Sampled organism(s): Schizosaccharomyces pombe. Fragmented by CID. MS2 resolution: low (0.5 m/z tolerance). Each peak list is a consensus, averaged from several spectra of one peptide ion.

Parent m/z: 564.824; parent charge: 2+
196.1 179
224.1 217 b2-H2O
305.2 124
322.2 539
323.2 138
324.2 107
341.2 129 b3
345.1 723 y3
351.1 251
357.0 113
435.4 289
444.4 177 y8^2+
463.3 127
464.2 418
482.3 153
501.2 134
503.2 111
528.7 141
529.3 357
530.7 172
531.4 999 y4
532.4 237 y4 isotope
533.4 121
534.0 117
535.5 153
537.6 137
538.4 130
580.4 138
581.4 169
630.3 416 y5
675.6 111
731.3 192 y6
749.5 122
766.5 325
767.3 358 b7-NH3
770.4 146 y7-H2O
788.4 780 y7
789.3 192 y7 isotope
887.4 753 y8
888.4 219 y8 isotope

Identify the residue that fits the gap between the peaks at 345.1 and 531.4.
The gap equals 186.3 and corresponds to tryptophan (W), which has a residue mass of 186.1.

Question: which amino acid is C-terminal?
Lysine (K).

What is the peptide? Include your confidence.
QLVGTVWPTK
Match probability: 0.99
Next best: -

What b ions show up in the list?
b3.

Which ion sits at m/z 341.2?
m/z: 341.2 | Ion: b3 | Description: the first 3 residues (QLV), charge 1+